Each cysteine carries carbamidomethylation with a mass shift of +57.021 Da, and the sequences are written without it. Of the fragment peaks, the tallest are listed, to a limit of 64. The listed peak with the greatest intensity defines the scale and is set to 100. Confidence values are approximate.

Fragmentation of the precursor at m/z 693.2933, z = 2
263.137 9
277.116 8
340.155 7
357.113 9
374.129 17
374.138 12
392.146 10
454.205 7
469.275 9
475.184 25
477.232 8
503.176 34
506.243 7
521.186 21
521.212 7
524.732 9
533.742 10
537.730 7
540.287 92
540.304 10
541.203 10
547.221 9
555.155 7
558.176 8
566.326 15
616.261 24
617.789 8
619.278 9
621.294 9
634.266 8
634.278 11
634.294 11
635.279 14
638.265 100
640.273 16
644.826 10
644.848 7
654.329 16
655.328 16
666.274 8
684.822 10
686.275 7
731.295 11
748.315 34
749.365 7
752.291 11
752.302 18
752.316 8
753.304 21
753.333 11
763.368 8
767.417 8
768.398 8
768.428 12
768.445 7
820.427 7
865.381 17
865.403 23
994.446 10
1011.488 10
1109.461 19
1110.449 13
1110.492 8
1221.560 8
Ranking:
1. EFDELNPS(ph)AQR (high, 99%)
Formula: C55H85N16O24P
Mass error: +4.3 ppm
Explained intensity: 51%
Bonds covered: 6 of 10
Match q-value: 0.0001
Protein: Sarcoplasmic/endoplasmic reticulum calcium ATPase 2 (ATP2A2, P16615)
Precursor neutral mass: 1384.572 Da
Stretches of unproven order: E1-F2, S8-R11
Fragment ions: 277.116 -> b2 | 374.138 -> b3-H2O | 392.146 -> b3 | 503.176 -> b4-H2O | 506.243 -> y9-H3PO4++ | 521.186 -> b4 | 540.287 -> y5-H3PO4 | 541.203 -> y4 | 616.261 -> b5-H2O | 634.266 -> b5 | 638.265 -> y5 | 654.329 -> y6-H3PO4 | 731.295 -> b6-NH3 | 748.315 -> b6 | 752.302 -> y6 | 767.417 -> y7-H3PO4 | 865.403 -> y7 | 994.446 -> y8 | 1011.488 -> y9-H3PO4 | 1109.461 -> y9

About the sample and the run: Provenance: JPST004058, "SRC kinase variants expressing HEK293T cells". organism=Homo sapiens. Sample conditions: strain: HEK293T; material: cell lysate; extract: TiO2 phosphopeptide enrichment; genotype: GFP only (control). Protease for the digest: trypsin.